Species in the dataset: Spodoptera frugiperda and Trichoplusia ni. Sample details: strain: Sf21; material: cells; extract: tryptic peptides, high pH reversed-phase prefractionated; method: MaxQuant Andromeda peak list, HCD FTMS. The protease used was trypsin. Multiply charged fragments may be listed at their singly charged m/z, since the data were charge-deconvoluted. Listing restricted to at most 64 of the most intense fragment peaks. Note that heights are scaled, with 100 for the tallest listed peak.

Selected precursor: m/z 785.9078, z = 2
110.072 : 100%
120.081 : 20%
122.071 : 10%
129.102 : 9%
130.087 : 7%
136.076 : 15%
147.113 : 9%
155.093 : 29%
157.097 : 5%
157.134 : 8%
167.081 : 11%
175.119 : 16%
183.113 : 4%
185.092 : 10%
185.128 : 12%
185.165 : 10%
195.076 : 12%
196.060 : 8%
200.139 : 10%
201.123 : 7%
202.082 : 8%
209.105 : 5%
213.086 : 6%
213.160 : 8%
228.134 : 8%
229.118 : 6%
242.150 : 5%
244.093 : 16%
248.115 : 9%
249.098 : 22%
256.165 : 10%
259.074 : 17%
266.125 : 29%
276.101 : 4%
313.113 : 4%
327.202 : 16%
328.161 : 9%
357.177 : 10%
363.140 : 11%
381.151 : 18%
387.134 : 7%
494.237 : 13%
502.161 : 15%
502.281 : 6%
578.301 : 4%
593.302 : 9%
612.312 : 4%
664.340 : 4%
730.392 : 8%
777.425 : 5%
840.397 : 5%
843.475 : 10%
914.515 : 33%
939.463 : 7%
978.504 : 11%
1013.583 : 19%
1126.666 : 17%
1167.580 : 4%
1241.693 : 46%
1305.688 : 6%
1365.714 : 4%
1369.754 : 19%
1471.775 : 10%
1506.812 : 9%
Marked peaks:
imm H: 110.072
y1: 175.119
b2-H2O: 248.115
b2-NH3: 249.098
b2: 266.125
internal QDL: 357.177
b3-H2O: 363.140
b3: 381.151
b4: 494.237
y4-CH4SO: 502.281
b5: 593.302
b6: 664.340
y6-CH4SO: 730.392
b7: 777.425
y7-CH4SO: 843.475
y8-CH4SO: 914.515
y8: 978.504
y9-CH4SO: 1013.583
y10-CH4SO: 1126.666
y11-CH4SO: 1241.693
y11: 1305.688
y12-CH4SO: 1369.754
First choice: HQDLVALVELMM[+15.9949]R
Est. probability: 50%
Could also be: HQDLVALVELM[+15.9949]MR (50%)
Too few site-determining ions to place the modification firmly.